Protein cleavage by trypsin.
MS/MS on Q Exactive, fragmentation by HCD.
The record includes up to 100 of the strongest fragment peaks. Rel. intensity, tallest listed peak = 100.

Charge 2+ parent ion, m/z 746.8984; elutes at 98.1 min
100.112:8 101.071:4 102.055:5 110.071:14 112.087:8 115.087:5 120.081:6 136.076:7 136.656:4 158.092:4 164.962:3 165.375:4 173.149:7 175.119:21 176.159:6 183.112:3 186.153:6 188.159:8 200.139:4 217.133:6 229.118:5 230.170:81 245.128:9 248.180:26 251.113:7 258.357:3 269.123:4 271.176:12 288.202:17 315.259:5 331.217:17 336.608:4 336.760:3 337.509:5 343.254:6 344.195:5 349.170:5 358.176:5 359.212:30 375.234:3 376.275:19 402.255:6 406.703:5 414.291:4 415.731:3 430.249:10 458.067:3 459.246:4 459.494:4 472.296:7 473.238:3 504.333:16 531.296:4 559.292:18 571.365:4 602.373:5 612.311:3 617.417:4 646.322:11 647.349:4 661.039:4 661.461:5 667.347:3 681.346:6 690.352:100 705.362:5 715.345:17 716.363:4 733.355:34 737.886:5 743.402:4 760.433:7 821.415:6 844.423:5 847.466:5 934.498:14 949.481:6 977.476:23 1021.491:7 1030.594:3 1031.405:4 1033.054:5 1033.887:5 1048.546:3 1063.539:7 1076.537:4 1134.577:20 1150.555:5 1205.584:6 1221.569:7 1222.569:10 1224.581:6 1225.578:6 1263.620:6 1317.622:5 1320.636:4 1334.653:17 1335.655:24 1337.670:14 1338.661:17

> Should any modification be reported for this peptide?
Yes, specifically a TMT 6/10/11-plex tag on the N-terminus.

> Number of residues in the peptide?
It contains 11 residues.

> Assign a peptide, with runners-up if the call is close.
{"(tmt)-EAESSPFVERL": 0.99}

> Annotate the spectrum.
288.202: y2
760.433: y6
847.466: y7
934.498: y8
1063.539: y9
1134.577: y10
359.212: b1
430.249: b2
559.292: b3
646.322: b4
733.355: b5
977.476: b7
1076.537: b8
1205.584: b9
681.346: b10++
271.176: y2-NH3
743.402: y6-NH3
715.345: b5-H2O
331.217: a1
402.255: a2
531.296: a3
705.362: a5
949.481: a7
1048.546: a8
737.886: prec-H2O++
344.195: int. PFV
473.238: int. PFVE
102.055: imm E
112.087: imm R-NH3
120.081: imm F
230.170: cleaved tag

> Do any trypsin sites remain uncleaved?
Yes; the enzyme missed 1, after R10.

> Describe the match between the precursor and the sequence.
Theory gives m/z 746.8959; the error is then +3.4 ppm.